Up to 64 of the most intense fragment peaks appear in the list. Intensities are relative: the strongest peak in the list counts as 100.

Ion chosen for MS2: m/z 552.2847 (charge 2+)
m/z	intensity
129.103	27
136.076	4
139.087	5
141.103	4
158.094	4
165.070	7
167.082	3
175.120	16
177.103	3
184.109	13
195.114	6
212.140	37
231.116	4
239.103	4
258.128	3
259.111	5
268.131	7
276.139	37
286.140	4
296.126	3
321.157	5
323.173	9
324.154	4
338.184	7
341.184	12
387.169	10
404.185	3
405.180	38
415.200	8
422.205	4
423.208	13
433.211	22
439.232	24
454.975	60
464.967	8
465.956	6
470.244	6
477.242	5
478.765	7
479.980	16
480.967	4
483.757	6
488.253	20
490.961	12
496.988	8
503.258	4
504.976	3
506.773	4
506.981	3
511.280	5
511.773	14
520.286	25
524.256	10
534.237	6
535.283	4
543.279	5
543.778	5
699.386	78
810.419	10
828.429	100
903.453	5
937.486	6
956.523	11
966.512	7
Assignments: imm Y 136.08, y1-17 158.09, y1 175.12, b2-64 212.14, b2-18 258.13, b2-17 259.11, b2 276.14, y2-17 321.16, y2 338.18, b3-64 341.18, b3-18 387.17, b3 405.18, y3-17 422.21, y3 439.23, y7^2+ 478.77, b4-64 488.25, precursor-64^2+ 520.29, b4-18 534.24, precursor-18^2+ 543.28, precursor-18^2+ M+1 543.78, y5 699.39, y6-18 810.42, y6 828.43, y7 956.52
First choice: M[Oxidation]KEFLTYR (99%)
Modified residues: oxidation on M1
Molecular formula: C50H78N12O14S
Theoretical neutral mass: 1102.5481 Da
Precursor mass error: +6.1 ppm
Bonds covered: 6 of 7
Protein's organism: Homo sapiens

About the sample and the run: Species sampled: Homo sapiens. Proteins were proteolysed with trypsin. The spectra were recorded with HCD fragmentation.